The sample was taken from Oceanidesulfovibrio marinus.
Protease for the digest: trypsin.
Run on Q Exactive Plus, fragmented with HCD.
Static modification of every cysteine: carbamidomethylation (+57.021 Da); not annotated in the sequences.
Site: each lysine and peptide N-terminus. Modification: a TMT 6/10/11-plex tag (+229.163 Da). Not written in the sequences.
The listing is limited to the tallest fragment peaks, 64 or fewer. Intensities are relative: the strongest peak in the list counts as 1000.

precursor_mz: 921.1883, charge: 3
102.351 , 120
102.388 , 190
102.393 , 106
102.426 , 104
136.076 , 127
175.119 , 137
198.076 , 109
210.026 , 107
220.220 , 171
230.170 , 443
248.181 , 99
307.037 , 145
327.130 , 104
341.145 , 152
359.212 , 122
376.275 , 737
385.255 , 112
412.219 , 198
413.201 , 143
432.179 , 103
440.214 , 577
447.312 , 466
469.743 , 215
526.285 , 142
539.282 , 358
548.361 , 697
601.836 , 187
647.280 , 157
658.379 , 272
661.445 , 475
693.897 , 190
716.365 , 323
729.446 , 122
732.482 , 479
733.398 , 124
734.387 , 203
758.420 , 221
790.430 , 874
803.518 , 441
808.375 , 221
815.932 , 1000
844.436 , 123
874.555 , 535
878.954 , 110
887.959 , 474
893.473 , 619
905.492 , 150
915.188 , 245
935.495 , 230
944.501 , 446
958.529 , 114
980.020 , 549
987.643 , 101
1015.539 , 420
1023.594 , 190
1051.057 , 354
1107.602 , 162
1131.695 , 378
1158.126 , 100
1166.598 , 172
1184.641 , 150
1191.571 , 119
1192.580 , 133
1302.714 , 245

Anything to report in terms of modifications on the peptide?
Yes, deamidation on N10.

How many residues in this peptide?
The peptide is 20 residues long.

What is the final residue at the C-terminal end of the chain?
Lysine, i.e. K.

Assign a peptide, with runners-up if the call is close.
- EELDKELAEN[Deamidated]GSIAAALTAK - secure, 99%

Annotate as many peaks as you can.
376.275: y1, 447.312: y2, 548.361: y3, 661.445: y4, 732.482: y5, 803.518: y6, 874.555: y7, 987.643: y8, 1131.695: y10, 1023.594: y16²⁺, 359.212: b1, 716.365: b4, 601.836: b6²⁺, 658.379: b7²⁺, 693.897: b8²⁺, 758.420: b9²⁺, 815.932: b10²⁺, 844.436: b11²⁺, 887.959: b12²⁺, 944.501: b13²⁺, 980.020: b14²⁺, 1015.539: b15²⁺, 1051.057: b16²⁺, 1107.602: b17²⁺, 1158.126: b18²⁺, 878.954: b12-H2O²⁺, 935.495: b13-H2O²⁺, 915.188: prec-H2O³⁺, 230.170: whole tag

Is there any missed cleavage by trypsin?
1 altogether: after K5.

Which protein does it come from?
Uncharacterized protein (E8L03_10300, A0ABX6NFF3), residues 785 to 804 (shared; other genes: 1).

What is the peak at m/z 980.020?
m/z 980.020, ion b14²⁺, the first 14 residues (EELDKELAENGSIA), charge 2+.